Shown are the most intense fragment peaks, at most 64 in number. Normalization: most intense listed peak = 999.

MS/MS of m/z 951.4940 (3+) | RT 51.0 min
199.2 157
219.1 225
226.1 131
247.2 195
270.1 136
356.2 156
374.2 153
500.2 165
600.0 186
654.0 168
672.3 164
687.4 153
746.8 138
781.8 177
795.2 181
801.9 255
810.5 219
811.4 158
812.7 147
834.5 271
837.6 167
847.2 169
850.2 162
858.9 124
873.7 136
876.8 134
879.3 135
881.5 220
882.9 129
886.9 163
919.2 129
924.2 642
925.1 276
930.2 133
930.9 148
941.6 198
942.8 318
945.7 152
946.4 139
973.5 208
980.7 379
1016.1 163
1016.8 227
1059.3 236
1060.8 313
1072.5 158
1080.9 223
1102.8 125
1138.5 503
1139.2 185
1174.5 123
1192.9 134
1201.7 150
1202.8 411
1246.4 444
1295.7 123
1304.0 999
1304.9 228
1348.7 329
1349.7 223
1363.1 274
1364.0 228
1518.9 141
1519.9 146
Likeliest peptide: VFDSEDEAITAIYSGQINKGDVVIIR (90%)
Molecular formula: C126H202N32O43 | Calculated mass: 2851.4604 Da | Precursor error: -0.1 ppm | Share of listed intensity explained: 37% | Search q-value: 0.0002 | From protein: Dihydroxy-acid dehydratase (ilvD, B8I5A9) | Protein's organism: Ruminiclostridium cellulolyticum | Stretches of unproven order: V1-F2, A11-I12, Y13-V22, V23-R26
Peaks accounted for: 219.1 a2+, 247.2 b2+, 270.1 y2-H2O+, 500.2 y4+, 781.8 y14++, 873.7 y16++, 881.5 y8-H2O+, 924.2 y17++, 945.7 parent-H2O+++, 980.7 y18++, 1016.1 y19++, 1080.9 y20++, 1138.5 y21++, 1202.8 y22++, 1246.4 y23++, 1304.0 y24++

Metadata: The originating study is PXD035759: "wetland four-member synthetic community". Conditions of this sample: organism: Ruminiclostridium cellulolyticum + Desulfovibrio vulgaris + Methanospirillum hungatei + Methanosaeta concilii; strain: H10 + Hildenborough + JF-1 + GP6; material: cells (quad-culture cell pellet); medium: modified VM medium with 10 g/L cellulose. The sample was digested using trypsin. Note that the data were acquired on LTQ Orbitrap Elite with HCD fragmentation. Fragment tolerance: 0.5 m/z.